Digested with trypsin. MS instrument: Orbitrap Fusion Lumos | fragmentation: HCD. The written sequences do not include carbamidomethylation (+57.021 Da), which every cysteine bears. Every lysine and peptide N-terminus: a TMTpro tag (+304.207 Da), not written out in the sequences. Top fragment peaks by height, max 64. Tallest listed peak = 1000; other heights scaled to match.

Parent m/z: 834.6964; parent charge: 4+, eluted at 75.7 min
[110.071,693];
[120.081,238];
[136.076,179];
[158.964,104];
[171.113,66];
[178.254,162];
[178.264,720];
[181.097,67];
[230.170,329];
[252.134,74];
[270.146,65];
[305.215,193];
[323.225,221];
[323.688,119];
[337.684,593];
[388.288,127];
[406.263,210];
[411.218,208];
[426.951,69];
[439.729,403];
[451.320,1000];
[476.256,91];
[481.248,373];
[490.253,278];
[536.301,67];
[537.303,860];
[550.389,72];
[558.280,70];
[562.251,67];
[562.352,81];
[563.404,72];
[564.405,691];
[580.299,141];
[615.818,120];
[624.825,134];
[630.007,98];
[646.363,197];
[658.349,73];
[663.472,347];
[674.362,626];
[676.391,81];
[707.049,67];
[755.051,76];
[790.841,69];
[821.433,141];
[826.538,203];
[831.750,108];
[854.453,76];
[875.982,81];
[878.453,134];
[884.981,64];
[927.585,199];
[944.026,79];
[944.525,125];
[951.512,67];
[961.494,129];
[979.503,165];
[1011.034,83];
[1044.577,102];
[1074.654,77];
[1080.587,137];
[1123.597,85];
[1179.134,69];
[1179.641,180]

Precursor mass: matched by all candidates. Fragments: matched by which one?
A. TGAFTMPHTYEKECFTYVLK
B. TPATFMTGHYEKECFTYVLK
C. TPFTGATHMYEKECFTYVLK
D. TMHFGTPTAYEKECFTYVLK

D, i.e. TMHFGTPTAYEKECFTYVLK.

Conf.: 99%
What each peak is:
  451.32 y1
  537.30 b2
  110.07 immonium H
  564.41 y2
  674.36 b3
  337.68 b3++
  439.73 b5++
  481.25 b6-H2O++
  663.47 y3
  490.25 b6++
  120.08 immonium F
  406.26 b1
  411.22 b4++
  826.54 y4
  927.59 y5
  646.36 a3
  305.22 cleaved tag
  1179.64 y14++ isotope
  136.08 immonium Y
  979.50 b6
  821.43 b4
  580.30 b8-H2O++
  624.83 b9++
  878.45 b5
  961.49 b6-H2O
  615.82 b9-H2O++
  1044.58 y11++
  562.35 internal-EK
  1074.65 y6
  854.45 internal-YEKE
  252.13 internal-PTA-H2O
  658.35 b12+++
  1179.13 y14++
  951.51 a6
  562.25 internal-PTAYE
  270.15 internal-PTA